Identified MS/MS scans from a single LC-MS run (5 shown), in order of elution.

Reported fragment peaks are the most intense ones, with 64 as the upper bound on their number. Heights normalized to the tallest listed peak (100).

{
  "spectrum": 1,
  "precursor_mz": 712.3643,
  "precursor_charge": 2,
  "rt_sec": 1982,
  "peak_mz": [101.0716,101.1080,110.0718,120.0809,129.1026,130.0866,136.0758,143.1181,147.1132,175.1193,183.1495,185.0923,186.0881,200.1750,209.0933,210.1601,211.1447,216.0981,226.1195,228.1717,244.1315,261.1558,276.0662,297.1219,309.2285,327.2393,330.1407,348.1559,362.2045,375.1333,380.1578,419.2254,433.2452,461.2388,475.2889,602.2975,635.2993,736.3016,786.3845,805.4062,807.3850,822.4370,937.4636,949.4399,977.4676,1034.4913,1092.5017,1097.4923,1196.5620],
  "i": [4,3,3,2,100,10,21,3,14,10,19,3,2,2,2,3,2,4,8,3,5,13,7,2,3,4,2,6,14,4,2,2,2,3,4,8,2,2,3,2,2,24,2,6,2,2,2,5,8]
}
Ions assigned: 147.1132 [y1 +K]; 261.1558 [y2 +N]; 362.2045 [y3 +T]; 475.2889 [y4 +L]; 822.4370 [y7 +PSY]; 937.4636 [y8 +D]; 1097.4923 [y9 +C[+57.0215]]; 1196.5620 [y10 +V]; 228.1717 [b2 +KV]; 327.2393 [b3 +V]; 602.2975 [b5 +C[+57.0215]D]; 786.3845 [b7 +PS]; 949.4399 [b8 +Y]; 129.1026 [y1-H2O]; 130.0866 [y1-NH3]; 244.1315 [y2-NH3]; 805.4062 [y7-NH3]; 210.1601 [b2-H2O]; 211.1447 [b2-NH3]; 309.2285 [b3-H2O]; 101.1080 [a1]; 200.1750 [a2]; 185.0923 [internal-PS]; 216.0981 [internal-TN]; 276.0662 [internal-C[+57.0215]D]; 348.1559 [internal-PSY]; 375.1333 [internal-VC[+57.0215]D]; 461.2388 [internal-PSYL]; 136.0758 [imm Y]
Candidate: KVVC[+57.0215]DPSYLTNK, probability 0.99

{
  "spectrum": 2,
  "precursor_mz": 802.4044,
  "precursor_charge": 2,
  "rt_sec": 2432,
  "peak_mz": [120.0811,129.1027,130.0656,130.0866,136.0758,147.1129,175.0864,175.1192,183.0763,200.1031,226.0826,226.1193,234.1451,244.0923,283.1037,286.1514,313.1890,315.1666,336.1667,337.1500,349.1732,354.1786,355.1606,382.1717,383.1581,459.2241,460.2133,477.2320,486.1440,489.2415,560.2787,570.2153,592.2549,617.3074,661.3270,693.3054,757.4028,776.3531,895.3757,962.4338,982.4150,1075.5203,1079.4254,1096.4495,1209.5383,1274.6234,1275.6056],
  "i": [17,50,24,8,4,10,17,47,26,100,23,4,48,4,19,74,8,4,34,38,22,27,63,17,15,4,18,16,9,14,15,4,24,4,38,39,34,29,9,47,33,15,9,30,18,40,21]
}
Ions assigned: 175.1192 [y1 +R]; 489.2415 [y4 +GQE]; 560.2787 [y5 +A]; 661.3270 [y6 +T]; 776.3531 [y7 +D]; 962.4338 [y8 +W]; 1075.5203 [y9 +I]; 286.1514 [y2-H2O]
Candidate: SVTLQIWDTAGQER, probability 0.95

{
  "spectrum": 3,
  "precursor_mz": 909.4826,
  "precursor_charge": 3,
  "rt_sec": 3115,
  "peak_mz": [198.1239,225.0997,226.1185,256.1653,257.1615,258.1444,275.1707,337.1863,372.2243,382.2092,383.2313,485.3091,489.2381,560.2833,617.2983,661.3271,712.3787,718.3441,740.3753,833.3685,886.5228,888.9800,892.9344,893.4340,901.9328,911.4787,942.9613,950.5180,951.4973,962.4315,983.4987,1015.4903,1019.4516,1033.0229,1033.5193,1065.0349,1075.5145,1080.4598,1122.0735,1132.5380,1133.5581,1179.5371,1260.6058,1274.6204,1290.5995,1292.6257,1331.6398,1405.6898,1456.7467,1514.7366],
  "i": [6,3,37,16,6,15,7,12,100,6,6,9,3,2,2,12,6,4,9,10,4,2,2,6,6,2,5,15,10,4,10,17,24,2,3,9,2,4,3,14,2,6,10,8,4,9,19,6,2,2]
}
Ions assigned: 275.1707 [y2 +QK]; 372.2243 [y3 +P]; 485.3091 [y4 +I]; 888.9800 [y16++]; 256.1653 [b3 +AIA]; 740.3753 [b7]; 950.5180 [b9 +PI]; 901.9328 [b17++]; 1015.4903 [b19++ +VQ]; 1065.0349 [b20++ +V]; 257.1615 [y2-H2O]; 258.1444 [y2-NH3]; 892.9344 [b17-H2O++]; 942.9613 [b18-NH3++]; 712.3787 [a7]; 198.1239 [internal-PQ-CO]; 225.0997 [internal-SH]; 226.1185 [internal-PQ]
Candidate: AIAIM[+15.9949]SHPIPNTNDSHSVQVIIPQK, probability 0.90

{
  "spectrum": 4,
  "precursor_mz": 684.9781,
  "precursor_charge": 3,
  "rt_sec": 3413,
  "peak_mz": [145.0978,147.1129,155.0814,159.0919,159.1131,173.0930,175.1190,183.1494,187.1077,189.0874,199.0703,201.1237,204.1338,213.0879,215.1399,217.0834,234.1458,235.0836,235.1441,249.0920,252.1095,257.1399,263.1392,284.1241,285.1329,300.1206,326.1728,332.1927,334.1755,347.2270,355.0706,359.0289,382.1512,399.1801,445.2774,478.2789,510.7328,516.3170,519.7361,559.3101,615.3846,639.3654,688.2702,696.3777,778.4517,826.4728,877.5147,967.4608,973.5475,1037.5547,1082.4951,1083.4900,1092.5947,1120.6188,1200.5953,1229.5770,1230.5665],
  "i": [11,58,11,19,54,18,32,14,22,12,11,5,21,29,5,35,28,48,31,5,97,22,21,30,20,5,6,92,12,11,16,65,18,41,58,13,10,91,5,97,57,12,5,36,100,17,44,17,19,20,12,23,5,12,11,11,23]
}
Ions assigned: 147.1129 [y1 +K]; 332.1927 [y3 +GQ]; 445.2774 [y4 +I]; 516.3170 [y5 +A]; 615.3846 [y6 +V]; 778.4517 [y7 +Y]; 877.5147 [y8 +V]; 1037.5547 [y9 +C[+57.0215]]; 1200.5953 [y10 +Y]; 173.0930 [b2 +AT]; 155.0814 [b2-H2O]; 688.2702 [b7-H2O]; 145.0978 [a2]; 334.1755 [internal-YVA]
Candidate: ATSESETM[+15.9949]YC[+57.0215]VYVAIGQK, probability 0.99

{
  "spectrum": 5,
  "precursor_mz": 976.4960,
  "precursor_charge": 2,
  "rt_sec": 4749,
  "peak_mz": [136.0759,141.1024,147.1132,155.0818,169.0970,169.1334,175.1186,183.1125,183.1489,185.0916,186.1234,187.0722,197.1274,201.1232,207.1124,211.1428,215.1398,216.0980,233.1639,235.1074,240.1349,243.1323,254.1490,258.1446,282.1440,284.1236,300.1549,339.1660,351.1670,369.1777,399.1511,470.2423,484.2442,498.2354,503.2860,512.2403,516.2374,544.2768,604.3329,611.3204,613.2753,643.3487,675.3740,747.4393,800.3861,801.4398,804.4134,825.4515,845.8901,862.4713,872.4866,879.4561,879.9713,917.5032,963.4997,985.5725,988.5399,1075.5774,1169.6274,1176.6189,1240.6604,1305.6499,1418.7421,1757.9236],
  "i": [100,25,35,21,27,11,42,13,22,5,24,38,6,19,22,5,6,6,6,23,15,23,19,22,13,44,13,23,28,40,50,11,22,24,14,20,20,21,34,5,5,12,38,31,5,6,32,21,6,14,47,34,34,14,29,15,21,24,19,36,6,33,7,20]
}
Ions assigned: 147.1132 [y1 +K]; 503.2860 [y4 +NIE]; 604.3329 [y5 +T]; 675.3740 [y6 +A]; 804.4134 [y7 +E]; 917.5032 [y8 +L]; 988.5399 [y9 +A]; 1075.5774 [y10 +S]; 1176.6189 [y11 +T]; 1305.6499 [y12 +E]; 1418.7421 [y13 +L]; 187.0722 [b2 +EG]; 300.1549 [b3 +L]; 258.1446 [y2-H2O]; 282.1440 [b3-H2O]; 369.1777 [b4-H2O]
Candidate: EGLSFLETSALEATNIEK, probability 0.99

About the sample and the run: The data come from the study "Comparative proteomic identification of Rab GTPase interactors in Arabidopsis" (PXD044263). The sample under study is from Arabidopsis thaliana. Sample conditions: strain: Col-0; material: roots; treatment: naphthyl acetic acid; dose: 5 µM; time: 3 days after treatment (17 days growth); medium: 0.3x Murashige and Skoog, 1% sucrose, liquid; extract: anti-GFP co-immunoprecipitation of crosslinked microsomes. Proteins were cut into peptides with trypsin. Instrument = Q Exactive.